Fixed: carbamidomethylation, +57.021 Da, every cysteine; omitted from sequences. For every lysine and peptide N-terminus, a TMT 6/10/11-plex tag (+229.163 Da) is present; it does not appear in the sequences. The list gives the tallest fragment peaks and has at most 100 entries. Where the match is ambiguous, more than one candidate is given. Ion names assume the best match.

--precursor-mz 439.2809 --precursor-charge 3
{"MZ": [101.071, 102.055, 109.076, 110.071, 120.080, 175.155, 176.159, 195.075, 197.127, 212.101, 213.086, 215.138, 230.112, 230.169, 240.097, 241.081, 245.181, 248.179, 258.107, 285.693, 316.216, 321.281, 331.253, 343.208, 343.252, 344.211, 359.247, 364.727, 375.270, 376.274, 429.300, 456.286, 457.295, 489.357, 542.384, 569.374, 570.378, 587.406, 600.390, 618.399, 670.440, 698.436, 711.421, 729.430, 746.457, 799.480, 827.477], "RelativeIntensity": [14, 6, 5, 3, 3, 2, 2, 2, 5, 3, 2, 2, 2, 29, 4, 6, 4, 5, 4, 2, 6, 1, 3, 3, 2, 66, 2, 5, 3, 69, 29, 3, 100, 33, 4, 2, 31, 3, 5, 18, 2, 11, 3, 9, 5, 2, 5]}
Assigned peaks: 457.295 b2, 376.274 y1, 344.211 b1, 489.357 y2, 570.378 b3, 429.300 a2, 230.169 tag ion, 618.399 y3, 101.071 imm(Q), 698.436 b4, 729.430 y4-NH3, 102.055 imm(E), 316.216 a1, 827.477 b5, 364.727 y4-H2O++, 600.390 y3-H2O, 746.457 y4, 542.384 a3, 245.181 y2++, 258.107 internal QE, 240.097 internal QE-H2O, 359.247 y1-NH3, 670.440 a4, 230.112 internal QE-CO, 799.480 a5
What it could be:
* NLLQELK [0.99]
Chemical formula: C54[13C]8H108N12[15N]2O16; Monoisotopic mass: 1314.8277 Da; Mass error: -5.2 ppm; Neutral mass: 1314.821 Da

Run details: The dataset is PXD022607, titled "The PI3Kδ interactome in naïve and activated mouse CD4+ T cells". The sample was taken from Mus musculus. Experimental condition: material: CD4+ T cell blasts; extract: streptavidin affinity purification; mixed: p110δ-AviTag vs control pull-down, unstimulated vs TCR-stimulated. The digesting enzyme was trypsin. Which instrument and fragmentation? Q Exactive Plus and HCD.